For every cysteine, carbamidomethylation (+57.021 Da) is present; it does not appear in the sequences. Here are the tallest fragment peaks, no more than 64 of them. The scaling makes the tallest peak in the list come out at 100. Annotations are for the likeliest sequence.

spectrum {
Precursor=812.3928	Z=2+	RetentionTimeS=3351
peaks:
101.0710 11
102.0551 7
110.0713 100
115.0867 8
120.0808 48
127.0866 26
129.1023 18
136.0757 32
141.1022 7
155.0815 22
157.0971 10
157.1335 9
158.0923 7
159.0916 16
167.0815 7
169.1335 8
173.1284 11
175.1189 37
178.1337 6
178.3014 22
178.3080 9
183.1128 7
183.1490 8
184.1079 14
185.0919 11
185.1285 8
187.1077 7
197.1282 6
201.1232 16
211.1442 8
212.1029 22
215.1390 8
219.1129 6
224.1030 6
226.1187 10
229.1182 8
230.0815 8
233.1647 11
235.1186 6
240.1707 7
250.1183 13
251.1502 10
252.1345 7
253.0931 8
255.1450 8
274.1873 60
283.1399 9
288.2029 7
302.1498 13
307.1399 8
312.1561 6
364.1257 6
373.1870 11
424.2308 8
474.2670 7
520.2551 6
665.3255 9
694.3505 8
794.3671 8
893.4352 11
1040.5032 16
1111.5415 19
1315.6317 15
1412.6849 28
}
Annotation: 102.0551 = immonium E, 120.0808 = immonium F, 158.0923 = y1-NH3, 175.1189 = y1, 184.1079 = a2, 212.1029 = b2, 252.1345 = int. PPG, 274.1873 = y2, 302.1498 = int. PGF, 373.1870 = int. PGFA, 520.2551 = int. PGFAF, 665.3255 = y5, 794.3671 = y6, 893.4352 = y7, 1040.5032 = y8, 1111.5415 = y9, 1315.6317 = y11, 1412.6849 = y12
Suggested sequence: NPPGFAFVEFEDVR
Posterior probability: 99%
Runners-up: none
PTMs: none
Formula: C76H106N18O22
Calculated monoisotopic mass: 1622.7729 Da
Precursor neutral mass: 1622.771 Da

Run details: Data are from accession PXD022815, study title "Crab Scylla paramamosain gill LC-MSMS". The specimen is from Scylla paramamosain. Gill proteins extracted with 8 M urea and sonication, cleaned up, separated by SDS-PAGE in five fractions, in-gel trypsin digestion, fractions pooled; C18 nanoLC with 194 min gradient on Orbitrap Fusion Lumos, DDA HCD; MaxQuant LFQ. The digestion used trypsin. The instrument was Orbitrap Fusion Lumos, and the fragmentation method was HCD.